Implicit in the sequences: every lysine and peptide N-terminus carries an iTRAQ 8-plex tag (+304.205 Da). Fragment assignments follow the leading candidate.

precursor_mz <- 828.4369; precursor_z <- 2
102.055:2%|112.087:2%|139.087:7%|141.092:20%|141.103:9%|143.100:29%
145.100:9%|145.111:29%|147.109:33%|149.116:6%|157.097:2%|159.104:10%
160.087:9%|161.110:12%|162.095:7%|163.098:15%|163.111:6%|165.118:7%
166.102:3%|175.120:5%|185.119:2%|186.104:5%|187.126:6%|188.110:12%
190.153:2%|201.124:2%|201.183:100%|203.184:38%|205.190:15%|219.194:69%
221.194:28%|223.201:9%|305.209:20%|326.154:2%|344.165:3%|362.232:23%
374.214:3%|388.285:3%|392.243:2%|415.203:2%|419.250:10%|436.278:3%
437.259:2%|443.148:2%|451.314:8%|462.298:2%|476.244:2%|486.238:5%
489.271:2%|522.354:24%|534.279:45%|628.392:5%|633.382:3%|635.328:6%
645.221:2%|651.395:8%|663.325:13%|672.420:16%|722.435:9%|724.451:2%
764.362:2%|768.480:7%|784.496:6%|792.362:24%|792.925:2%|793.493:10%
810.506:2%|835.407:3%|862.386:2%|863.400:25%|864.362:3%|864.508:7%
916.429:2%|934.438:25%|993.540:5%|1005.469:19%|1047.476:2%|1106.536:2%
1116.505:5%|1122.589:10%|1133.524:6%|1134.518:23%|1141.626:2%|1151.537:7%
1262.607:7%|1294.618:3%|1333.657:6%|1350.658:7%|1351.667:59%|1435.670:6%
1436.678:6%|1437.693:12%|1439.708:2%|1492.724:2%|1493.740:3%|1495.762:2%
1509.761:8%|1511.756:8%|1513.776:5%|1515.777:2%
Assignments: 102.055: imm. E | 305.209: cleaved tag | 362.232: b1 | 419.250: b2 | 522.354: y2 | 534.279: b3 | 633.382: y3-H2O | 635.328: a4 | 651.395: y3 | 663.325: b4 | 722.435: y4 | 792.362: b5 | 835.407: a6 | 863.400: b6 | 864.508: y6 | 916.429: b7-H2O | 934.438: b7 | 993.540: y7 | 1005.469: b8 | 1116.505: b9-H2O | 1122.589: y8 | 1134.518: b9 | 1294.618: y10
Possible peptides:
1. GGDEEAAAEKA [99%]
Modifications: only the fixed ones
Monoisotopic mass: 1654.8624 Da
Precursor error: -1.9 ppm
Share of listed intensity explained: 29%
Backbone bonds with an ion: 9 of 10
Measured neutral mass: 1654.859 Da

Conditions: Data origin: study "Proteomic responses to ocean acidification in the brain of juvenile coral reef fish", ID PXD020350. This sample is of Acanthochromis polyacanthus origin. The sample: material: whole brain; time: juvenile, 5 weeks old; extract: protein, tryptic peptides, SCX fractionated; mixed channels: control and elevated CO2 (short-term, long-term, inter-generational) for sensitive and tolerant parental phenotypes. For digestion, trypsin was used. Measured on Q Exactive HF.